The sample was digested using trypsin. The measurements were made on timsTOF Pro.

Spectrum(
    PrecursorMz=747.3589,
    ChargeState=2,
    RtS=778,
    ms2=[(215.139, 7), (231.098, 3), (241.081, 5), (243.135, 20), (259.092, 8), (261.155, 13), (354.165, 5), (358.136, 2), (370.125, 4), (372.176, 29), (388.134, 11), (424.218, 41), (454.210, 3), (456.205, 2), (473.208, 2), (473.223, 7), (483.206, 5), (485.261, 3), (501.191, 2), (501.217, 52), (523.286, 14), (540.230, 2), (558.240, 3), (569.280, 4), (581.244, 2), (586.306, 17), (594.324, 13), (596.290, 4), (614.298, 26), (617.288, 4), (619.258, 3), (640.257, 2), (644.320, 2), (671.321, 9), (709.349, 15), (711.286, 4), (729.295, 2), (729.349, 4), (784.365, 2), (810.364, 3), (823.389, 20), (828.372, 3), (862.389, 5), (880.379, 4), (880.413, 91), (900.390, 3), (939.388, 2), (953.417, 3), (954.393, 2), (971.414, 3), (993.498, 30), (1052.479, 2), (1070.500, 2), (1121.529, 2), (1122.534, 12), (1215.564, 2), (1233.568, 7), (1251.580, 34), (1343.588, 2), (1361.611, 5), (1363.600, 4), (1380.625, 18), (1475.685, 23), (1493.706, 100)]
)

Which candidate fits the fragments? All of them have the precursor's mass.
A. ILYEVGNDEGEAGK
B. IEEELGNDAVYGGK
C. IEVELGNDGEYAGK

Best fit: B

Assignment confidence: 0.99
Annotation:
m/z 1493.706: parent
m/z 880.413: y9
m/z 501.217: b4
m/z 424.218: y4
m/z 1251.580: y12
m/z 993.498: y10
m/z 372.176: b3
m/z 614.298: b5
m/z 243.135: b2
m/z 823.389: y8
m/z 1380.625: y13
m/z 586.306: a5
m/z 709.349: y7
m/z 523.286: y5
m/z 261.155: y3
m/z 594.324: y6
m/z 1122.534: y11
m/z 388.134: EEE internal
m/z 671.321: b6
m/z 259.092: EE internal
m/z 1233.568: b11
m/z 215.139: a2
m/z 473.223: a4
m/z 354.165: b3-18
m/z 483.206: b4-18
m/z 241.081: EE-18 internal
m/z 1363.600: y13-17
m/z 370.125: EEE-18 internal
m/z 596.290: b5-18
m/z 617.288: y12-18^2
m/z 953.417: b9-18
m/z 900.390: b8
m/z 231.098: EE-28 internal
m/z 1215.564: b11-18
m/z 358.136: GNDA internal
m/z 954.393: b9-17
m/z 1070.500: b10
m/z 1052.479: b10-18